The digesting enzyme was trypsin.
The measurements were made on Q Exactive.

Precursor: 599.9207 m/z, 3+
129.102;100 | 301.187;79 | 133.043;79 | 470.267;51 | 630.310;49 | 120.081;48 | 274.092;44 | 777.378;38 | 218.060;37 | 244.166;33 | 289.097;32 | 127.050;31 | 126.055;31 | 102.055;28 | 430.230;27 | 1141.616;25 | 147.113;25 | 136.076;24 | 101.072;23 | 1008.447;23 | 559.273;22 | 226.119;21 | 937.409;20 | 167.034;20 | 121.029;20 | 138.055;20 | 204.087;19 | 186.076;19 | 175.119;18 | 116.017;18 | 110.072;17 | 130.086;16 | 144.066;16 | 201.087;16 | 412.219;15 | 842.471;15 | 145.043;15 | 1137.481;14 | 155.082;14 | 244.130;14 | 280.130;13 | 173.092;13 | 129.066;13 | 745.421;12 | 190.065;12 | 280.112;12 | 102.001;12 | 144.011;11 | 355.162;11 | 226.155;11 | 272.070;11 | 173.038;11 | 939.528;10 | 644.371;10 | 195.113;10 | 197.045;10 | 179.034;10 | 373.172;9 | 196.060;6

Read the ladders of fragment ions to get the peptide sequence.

Precursor neutral mass is 1796.740 Da (m/z 599.9207, charge state 3+).

With water plus a proton (19.018) as the starting point, the y ladder from the C-terminus reads:
y1 147.113: +128.095 = K
y2 244.166: +97.053 = P
y3 301.187: +57.021 = G
y4 430.230: +129.043 = E
y5 559.273: +129.043 = E
y6 630.310: +71.037 = A
y7 777.378: +147.068 = F
y8 937.409: +160.031 = C(+57.02)
y9 1008.447: +71.038 = A
y10 1137.481: +129.034 = E
From the last y ion to the intact peptide (MH+): 660.27 = a gap, not read here

Take a proton (1.007) as the start and read the b series from the N-terminus:
b2 218.060: +217.053 = tentatively C(+57.02) + G, order unknown
b3 289.097: +71.037 = A

From b 289.097, y 1137.481 and the neutral mass: 372.18 = tentatively W + W

That gives <217.053>A<372.18>EAC[Carbamidomethyl]FAEEGPK; these steps do not settle the rest.

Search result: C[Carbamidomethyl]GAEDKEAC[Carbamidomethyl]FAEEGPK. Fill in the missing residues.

C[Carbamidomethyl]G weighs 217.052, for the gap of 217.053.
EDK weighs 372.164, for the gap of 372.18.
Whole peptide: calculated 1796.735 Da, measured 1796.740.

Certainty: 99%
Peak identities:
- 101.07: int GA-CO
- 102.06: Imm-E
- 120.08: Imm-F
- 129.07: int GA
- 129.10: y1-H2O
- 130.09: y1-NH3
- 133.04: a1
- 147.11: y1
- 155.08: int GP
- 173.09: int AE-CO
- 190.07: a2
- 201.09: int AE
- 218.06: b2
- 226.16: y2-H2O
- 244.13: int DK
- 244.17: y2
- 289.10: b3
- 301.19: y3
- 355.16: int EDK-H2O
- 373.17: int EDK
- 412.22: y4-H2O
- 430.23: y4
- 559.27: y5
- 630.31: y6
- 777.38: y7
- 937.41: y8
- 1008.45: y9
- 1137.48: y10